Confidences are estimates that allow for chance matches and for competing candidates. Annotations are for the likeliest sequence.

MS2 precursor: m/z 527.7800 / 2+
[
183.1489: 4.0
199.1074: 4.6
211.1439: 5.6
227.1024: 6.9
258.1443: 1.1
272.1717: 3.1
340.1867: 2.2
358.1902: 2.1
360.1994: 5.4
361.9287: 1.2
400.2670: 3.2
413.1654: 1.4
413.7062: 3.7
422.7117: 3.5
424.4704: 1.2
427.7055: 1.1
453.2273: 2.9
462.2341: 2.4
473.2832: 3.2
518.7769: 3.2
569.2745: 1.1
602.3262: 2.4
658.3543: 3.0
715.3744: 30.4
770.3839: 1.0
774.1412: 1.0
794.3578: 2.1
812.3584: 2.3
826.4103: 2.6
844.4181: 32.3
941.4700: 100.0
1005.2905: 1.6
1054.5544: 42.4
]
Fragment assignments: y8 at 941.4700, precursor at 1054.5544, y7 at 844.4181, y6 at 715.3744, int(PE) at 227.1024, b2 at 211.1439, int(PE-28) at 199.1074, a2 at 183.1489, y7-18^2+ at 413.7062, y7^2+ at 422.7117, y3 at 400.2670, precursor-18^2+ at 518.7769, y2 at 272.1717, y5 at 658.3543, y7-18 at 826.4103, y8-18^2+ at 462.2341, b3 at 340.1867, y6^2+ at 358.1902, int(PEGE) at 413.1654, int(EK) at 258.1443
Best match: LPEGEEKPR
Confidence: 99%
Alternative assignments: none in contention
Modified residues: none; Backbone bonds with an ion: 6 of 8; Taxon: Saccharomyces cerevisiae; Order not fixed by the main ion series: P8-R9

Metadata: The sample originates from Saccharomyces cerevisiae. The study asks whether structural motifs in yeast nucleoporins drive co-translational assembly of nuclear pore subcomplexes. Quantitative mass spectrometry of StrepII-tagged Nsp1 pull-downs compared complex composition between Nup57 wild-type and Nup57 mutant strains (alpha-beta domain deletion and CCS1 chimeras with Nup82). The sample: material: affinity pull-down eluate. The proteins underwent trypsin digestion. Which instrument? Orbitrap Fusion Lumos. Fragments with a clear isotope pattern were recalculated as singly charged ions.